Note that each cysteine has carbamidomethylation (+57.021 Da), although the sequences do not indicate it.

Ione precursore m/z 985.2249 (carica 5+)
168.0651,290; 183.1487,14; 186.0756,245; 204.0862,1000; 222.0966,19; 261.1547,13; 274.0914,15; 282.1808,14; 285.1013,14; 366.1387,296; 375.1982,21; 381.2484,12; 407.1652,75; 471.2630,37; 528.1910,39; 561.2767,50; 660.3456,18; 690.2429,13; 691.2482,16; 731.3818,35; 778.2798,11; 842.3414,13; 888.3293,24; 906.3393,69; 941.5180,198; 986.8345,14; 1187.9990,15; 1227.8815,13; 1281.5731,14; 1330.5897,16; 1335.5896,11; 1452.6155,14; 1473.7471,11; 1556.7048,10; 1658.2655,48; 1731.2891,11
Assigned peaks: none
Leading candidate: unknown

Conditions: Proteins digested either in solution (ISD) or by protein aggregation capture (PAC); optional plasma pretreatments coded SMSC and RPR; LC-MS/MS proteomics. The proteins were cleaved with trypsin. Fragmentation = HCD.